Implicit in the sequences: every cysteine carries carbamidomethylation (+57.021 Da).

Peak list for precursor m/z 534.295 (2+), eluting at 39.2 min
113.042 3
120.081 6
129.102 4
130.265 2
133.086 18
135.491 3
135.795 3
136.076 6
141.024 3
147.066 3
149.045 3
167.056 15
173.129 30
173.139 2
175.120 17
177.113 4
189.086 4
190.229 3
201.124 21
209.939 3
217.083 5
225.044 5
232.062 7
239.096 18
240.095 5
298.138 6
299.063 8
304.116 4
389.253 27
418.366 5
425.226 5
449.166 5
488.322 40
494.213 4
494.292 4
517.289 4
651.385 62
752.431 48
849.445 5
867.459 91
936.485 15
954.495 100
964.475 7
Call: LSDTYVTLR
Estimated confidence: 99%
Alternatives: nothing close
Chemical formula: C47H78N12O16
Calculated monoisotopic mass: 1066.5659 Da
Matched intensity: 77%
Protein's organism: Homo sapiens
Peak assignments:
m/z 136.076: Y immonium
m/z 173.129: a2
m/z 175.120: y1
m/z 189.086: int DT-28
m/z 201.124: b2
m/z 217.083: int DT
m/z 298.138: b3-18
m/z 304.116: int SDT
m/z 389.253: y3
m/z 425.226: y7-18^2+
m/z 488.322: y4
m/z 651.385: y5
m/z 752.431: y6
m/z 849.445: y7-18
m/z 867.459: y7
m/z 936.485: y8-18
m/z 954.495: y8

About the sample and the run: Origin (species): Homo sapiens. Fragmented by HCD.